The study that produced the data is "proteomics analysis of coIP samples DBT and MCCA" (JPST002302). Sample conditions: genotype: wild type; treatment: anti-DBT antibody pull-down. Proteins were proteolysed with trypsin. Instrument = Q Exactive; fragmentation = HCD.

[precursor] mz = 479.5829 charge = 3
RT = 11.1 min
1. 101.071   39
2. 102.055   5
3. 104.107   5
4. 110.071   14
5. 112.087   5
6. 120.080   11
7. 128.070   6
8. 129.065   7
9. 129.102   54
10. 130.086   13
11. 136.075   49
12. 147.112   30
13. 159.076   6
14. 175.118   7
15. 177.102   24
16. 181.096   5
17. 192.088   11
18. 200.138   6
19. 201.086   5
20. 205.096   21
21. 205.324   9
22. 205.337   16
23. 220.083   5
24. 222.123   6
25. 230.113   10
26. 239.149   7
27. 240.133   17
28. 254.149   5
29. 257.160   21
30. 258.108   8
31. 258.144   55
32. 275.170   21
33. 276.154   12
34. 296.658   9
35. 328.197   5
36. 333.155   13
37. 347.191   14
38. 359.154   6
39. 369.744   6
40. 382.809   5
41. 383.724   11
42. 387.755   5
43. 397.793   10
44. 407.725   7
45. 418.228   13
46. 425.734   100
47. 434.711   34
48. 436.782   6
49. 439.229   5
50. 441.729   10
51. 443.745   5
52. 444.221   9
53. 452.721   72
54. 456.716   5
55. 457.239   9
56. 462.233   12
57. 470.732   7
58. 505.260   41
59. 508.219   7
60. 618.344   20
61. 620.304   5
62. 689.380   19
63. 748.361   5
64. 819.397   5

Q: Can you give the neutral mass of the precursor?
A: The neutral mass is 1435.727 Da, from (m/z − 1.00728) × 3.

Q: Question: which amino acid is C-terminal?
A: K, that is, lysine.

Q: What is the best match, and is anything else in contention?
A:
- AKQEYQALSAAEK: 0.99

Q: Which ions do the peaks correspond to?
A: y_2-H2O = 258.144, y_1-H2O = 129.102, Y immonium = 136.075, y_5 = 505.260, Q immonium = 101.071, y_1 = 147.112, y_6 = 618.344, y_7 = 689.380, y_3 = 347.191, y_4 = 418.228, y_1-NH3 = 130.086, y_2 = 276.154, int. SAA = 230.113, b_4 = 457.239, int. SAAE = 359.154, b_2 = 200.138, b_3 = 328.197, b_7 = 819.397, b_6 = 748.361, E immonium = 102.055, b_4-H2O = 439.229, b_5 = 620.304

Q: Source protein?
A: Small ribosomal subunit protein mS27 (Mrps27, Q8BK72), residues 401 to 413.

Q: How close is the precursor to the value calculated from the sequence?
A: That is an error of -2.7 ppm, since the calculated m/z is 479.5842.

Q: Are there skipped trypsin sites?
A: missed=1; after K2.